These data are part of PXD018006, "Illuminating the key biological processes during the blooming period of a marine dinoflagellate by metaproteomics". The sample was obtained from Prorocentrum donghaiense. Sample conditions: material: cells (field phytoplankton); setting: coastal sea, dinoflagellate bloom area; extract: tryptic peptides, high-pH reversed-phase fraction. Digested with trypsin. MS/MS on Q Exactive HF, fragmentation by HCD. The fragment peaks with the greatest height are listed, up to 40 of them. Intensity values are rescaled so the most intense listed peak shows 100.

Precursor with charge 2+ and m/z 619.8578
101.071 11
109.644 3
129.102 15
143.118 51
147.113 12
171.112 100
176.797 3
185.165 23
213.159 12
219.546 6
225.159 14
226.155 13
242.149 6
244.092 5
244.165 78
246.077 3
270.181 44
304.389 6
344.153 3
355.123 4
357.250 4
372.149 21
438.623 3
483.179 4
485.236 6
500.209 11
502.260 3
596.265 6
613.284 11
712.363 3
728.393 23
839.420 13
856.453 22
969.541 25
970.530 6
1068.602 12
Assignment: VAVLQDQQIPK
Estimated confidence: firm, 99%
Theoretical neutral mass: 1237.7030 Da
Share of listed intensity explained: 86%
Cleavages seen: 7 of 10
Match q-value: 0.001
Source protein: D-isomer specific 2-hydroxyacid dehydrogenase NAD-binding domain-containing protein (PCOR1329_LOCUS80865, A0ABN9XXY3)
Order taken from the database: V1-A2, D6-Q8
Labelled peaks: 147.113 = y_1 | 244.165 = y_2 | 357.250 = y_3 | 728.393 = y_6 | 856.453 = y_7 | 969.541 = y_8 | 1068.602 = y_9 | 171.112 = b_2 | 270.181 = b_3 | 129.102 = y_1-H2O | 226.155 = y_2-H2O | 839.420 = y_7-NH3 | 143.118 = a_2 | 185.165 = VL-CO internal | 213.159 = VL internal | 242.149 = LQ internal | 244.092 = QD internal | 372.149 = QDQ internal | 485.236 = LQDQ internal | 500.209 = QDQQ internal | 101.071 = immonium Q